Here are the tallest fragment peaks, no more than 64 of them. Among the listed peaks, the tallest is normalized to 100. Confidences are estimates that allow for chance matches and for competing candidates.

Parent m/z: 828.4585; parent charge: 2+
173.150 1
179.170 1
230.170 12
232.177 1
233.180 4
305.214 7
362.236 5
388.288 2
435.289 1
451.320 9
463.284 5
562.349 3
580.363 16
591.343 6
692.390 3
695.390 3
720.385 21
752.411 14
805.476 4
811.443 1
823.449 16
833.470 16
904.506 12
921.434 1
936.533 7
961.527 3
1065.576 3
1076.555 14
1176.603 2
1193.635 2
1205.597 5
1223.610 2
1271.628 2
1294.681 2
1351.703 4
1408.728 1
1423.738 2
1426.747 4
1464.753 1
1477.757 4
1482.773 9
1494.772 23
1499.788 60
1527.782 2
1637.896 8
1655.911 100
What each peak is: 451.32 -> y(1) | 580.36 -> y(2) | 695.39 -> y(3) | 752.41 -> y(4) | 823.45 -> y(5) | 936.53 -> y(6) | 1065.58 -> y(7) | 1193.64 -> y(8) | 1294.68 -> y(9) | 362.24 -> b(1) | 463.28 -> b(2) | 591.34 -> b(3) | 720.39 -> b(4) | 833.47 -> b(5) | 904.51 -> b(6) | 961.53 -> b(7) | 1076.56 -> b(8) | 1205.60 -> b(9) | 562.35 -> y(2)-H2O | 1176.60 -> y(8)-NH3 | 435.29 -> a(2) | 692.39 -> a(4) | 805.48 -> a(5) | 1655.91 -> precursor | 305.21 -> cleaved tag
Hits: {"[+304.2071]-GTQEIAGDEK[+304.2071]": "99%"}
Calculated monoisotopic mass: 1654.9023 Da
Mass error: +0.1 ppm
Explained intensity: 66%
Bonds covered: 9 of 9
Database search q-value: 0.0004
Protein match: Titin (TTN, A0A9F5I8Y1)
Location: 11167-11176
Precursor neutral mass: 1654.902 Da
Residues whose order the peaks leave open: none

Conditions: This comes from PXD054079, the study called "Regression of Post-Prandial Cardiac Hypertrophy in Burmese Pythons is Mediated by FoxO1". Species: Python bivittatus. Recorded for this sample: material: heart ventricle tissue; mixed: pooled feeding timepoints (TMT multiplex). Digestion enzyme: trypsin. What were the spectra measured on? Q Exactive HF-X. The peak lists were processed by MaxQuant, which moves fragments of known charge to their 1+ m/z.